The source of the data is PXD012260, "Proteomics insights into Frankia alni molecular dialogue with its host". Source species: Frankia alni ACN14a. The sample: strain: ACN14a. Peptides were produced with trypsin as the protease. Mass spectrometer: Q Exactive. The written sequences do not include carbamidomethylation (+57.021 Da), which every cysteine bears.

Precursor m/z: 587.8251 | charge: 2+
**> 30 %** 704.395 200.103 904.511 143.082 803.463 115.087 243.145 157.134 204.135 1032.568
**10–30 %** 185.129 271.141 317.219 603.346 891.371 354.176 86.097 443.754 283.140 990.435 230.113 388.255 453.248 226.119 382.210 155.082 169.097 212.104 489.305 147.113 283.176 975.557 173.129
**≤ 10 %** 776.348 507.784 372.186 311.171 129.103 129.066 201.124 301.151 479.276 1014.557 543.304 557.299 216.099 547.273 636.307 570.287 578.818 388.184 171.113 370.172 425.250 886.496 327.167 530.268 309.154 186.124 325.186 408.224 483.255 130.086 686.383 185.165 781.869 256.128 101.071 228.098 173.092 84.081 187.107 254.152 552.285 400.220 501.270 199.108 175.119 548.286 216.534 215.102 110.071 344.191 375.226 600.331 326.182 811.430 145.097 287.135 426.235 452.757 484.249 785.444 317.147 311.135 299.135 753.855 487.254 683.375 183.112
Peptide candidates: {"AAGATVTNTALGK": "99%"}
Modified residues: none
Calculated monoisotopic mass: 1173.6354 Da
Precursor error: +0.3 ppm
Matched intensity: 75%
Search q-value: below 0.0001
Organism: Frankia alni
Neutral mass: 1173.636 Da
Residues whose order the peaks leave open: none
Peaks accounted for: 84.081: Imm-K-17; 86.097: Imm-L/I; 101.071: int. AG-28; 115.087: a2; 129.066: int. AG; 129.103: y1-18; 130.086: y1-17; 143.082: b2; 145.097: int. AT-28; 147.113: y1; 155.082: int. AT-18; 171.113: int. LG; 173.092: int. AT; 173.129: int. TV-28; 183.112: int. TV-18; 186.124: y2-18; 187.107: y2-17; 200.103: b3; 201.124: int. TV; 204.135: y2; 212.104: int. GAT-18; 216.099: int. TN; 230.113: int. GAT; 243.145: a4; 271.141: b4; 287.135: int. NTA; 299.135: int. TNT-18; 301.151: int. AGAT; 317.147: int. TNT; 317.219: y3; 344.191: y7-17^2; 354.176: b5-18; 372.186: b5; 388.184: int. TNTA; 388.255: y4; 400.220: int. NTAL; 443.754: y9-18^2; 452.757: y9^2; 453.248: b6-18; 479.276: y10-18^2; 489.305: y5; 507.784: y11-18^2; 543.304: y12-18^2; 578.818: prec-18^2; 603.346: y6; 686.383: y7-18; 704.395: y7; 803.463: y8; 886.496: y9-18; 904.511: y9; 975.557: y10; 1014.557: y11-18; 1032.568: y11
Another precursor seems to contribute: ALVDNDGDVEK/2 at m/z 587.78, with 185.129: b2; 375.226: y3; 547.273: y5; 776.348: y7; 891.371: y8; 990.435: y9